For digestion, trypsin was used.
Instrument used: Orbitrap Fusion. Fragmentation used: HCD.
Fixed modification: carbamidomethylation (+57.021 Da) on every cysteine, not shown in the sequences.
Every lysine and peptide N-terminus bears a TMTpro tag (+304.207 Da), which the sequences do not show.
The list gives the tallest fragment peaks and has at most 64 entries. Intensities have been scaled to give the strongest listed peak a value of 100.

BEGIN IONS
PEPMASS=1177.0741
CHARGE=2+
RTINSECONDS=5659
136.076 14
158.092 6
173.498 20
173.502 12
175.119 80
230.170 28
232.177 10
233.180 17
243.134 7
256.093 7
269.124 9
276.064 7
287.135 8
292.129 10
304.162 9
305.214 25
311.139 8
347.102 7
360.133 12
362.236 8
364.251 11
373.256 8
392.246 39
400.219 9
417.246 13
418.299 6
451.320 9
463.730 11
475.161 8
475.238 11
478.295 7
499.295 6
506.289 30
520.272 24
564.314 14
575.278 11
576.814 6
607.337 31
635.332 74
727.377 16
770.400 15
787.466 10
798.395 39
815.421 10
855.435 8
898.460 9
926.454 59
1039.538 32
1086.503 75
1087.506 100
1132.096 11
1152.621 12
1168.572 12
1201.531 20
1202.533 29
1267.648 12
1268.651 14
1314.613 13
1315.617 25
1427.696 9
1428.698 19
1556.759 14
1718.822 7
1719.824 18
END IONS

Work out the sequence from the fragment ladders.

In neutral form, the 2+ precursor at m/z 1177.0741 has a mass of 2352.134 Da.

For the y series, read from the C-terminus and start from water plus a proton (19.018):
y1 175.119: +156.101 = R
y2 304.162: +129.043 = E
y3 417.246: +113.084 = L/I
y4 564.314: +147.068 = F
y5 727.377: +163.063 = Y
y6 855.435: +128.058 = Q
y8 1086.503: +231.068 = possibly A + C(+57.02)
y9 1201.531: +115.028 = D
y10 1314.613: +113.082 = L/I
y? 1718.822: +404.209 = a stretch of undetermined residues
Whole peptide (MH+) minus the last y ion: 634.32 = a stretch of undetermined residues

The b ladder begins at 1.007 (a proton) and is read from the N-terminus:
b1 392.246: +391.239 = S with the terminal +304.21
b2 506.289: +114.043 = N
b3 635.332: +129.043 = E
b4 798.395: +163.063 = Y
b5 926.454: +128.059 = Q
b6 1039.538: +113.084 = L/I
b7 1152.621: +113.083 = L/I
b8 1267.648: +115.027 = D

These steps get as far as SNEYQLLD[231.068]QYFLER, leaving the gaps open. I and L are not distinguished.

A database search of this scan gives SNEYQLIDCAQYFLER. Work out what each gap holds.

C(+57.02)A weighs 231.068, for the gap of 231.068.
Peptide mass: 2352.138 Da (calculated).

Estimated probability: 0.99
Ions assigned:
- 175.119: y1
- 304.162: y2
- 417.246: y3
- 564.314: y4
- 727.377: y5
- 855.435: y6
- 1086.503: y8
- 1201.531: y9
- 1314.613: y10
- 1718.822: y13
- 392.246: b1
- 506.289: b2
- 635.332: b3
- 798.395: b4
- 926.454: b5
- 1039.538: b6
- 1152.621: b7
- 1267.648: b8
- 158.092: y1-NH3
- 287.135: y2-NH3
- 400.219: y3-NH3
- 364.251: a1
- 478.295: a2
- 607.337: a3
- 770.400: a4
- 898.460: a5
- 1168.572: precursor-NH3++
- 243.134: internal LE
- 276.064: internal DC
- 292.129: internal YQ
- 311.139: internal YF
- 347.102: internal DCA
- 360.133: internal CAQ
- 475.161: internal DCAQ
- 136.076: immonium Y
- 305.214: tag ion
- 1087.506: y8 isotope
- 1202.533: y9 isotope
- 1268.651: b8 isotope